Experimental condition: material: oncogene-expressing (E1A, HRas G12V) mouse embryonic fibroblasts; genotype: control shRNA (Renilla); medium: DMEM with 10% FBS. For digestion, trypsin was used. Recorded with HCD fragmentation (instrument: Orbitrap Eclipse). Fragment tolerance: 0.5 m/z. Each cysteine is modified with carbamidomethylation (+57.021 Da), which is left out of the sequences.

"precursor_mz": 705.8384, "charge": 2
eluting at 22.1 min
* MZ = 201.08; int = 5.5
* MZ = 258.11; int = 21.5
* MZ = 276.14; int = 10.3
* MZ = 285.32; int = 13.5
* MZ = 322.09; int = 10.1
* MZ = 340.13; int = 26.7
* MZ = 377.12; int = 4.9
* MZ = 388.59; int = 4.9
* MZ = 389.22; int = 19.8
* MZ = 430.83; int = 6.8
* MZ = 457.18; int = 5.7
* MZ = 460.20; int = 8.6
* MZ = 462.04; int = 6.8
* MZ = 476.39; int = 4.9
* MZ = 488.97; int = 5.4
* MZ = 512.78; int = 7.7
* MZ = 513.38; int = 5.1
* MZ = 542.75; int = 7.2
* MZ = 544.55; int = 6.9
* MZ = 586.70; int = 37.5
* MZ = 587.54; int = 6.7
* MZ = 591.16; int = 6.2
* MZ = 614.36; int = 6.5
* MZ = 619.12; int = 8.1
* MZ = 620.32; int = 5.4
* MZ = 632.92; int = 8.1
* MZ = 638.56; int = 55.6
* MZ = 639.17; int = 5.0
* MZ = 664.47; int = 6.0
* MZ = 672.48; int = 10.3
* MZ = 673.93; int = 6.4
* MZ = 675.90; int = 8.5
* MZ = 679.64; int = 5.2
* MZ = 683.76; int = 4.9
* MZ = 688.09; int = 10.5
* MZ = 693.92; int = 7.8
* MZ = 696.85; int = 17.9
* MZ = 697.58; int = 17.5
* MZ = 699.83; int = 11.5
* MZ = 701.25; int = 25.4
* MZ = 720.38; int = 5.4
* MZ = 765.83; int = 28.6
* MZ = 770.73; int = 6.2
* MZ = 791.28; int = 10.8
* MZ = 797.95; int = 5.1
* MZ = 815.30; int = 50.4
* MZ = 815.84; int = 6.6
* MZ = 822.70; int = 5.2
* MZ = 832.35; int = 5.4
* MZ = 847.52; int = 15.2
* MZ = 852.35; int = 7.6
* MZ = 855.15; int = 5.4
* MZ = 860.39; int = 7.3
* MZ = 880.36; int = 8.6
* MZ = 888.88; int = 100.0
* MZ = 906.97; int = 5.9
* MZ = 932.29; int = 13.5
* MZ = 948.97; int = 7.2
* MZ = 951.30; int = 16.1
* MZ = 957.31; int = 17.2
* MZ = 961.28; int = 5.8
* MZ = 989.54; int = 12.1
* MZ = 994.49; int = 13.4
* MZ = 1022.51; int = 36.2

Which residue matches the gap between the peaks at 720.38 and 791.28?
The gap amounts to 70.90; the matching residue is alanine (A) at residue mass 71.04.

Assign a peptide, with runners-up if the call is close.
- RTTMETACALEK 99%

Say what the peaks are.
276.14 -> y2, 389.22 -> y3, 460.20 -> y4, 620.32 -> y5, 258.11 -> b2, 619.12 -> b5, 720.38 -> b6, 791.28 -> b7, 951.30 -> b8, 1022.51 -> b9, 632.92 -> b11^2+, 591.16 -> a5, 696.85 -> p-18^2+

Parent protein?
F-box only protein 22 (Fbxo22, Q78JE5), residues 125 to 136.

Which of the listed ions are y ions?
y2, y3, y4 and y5.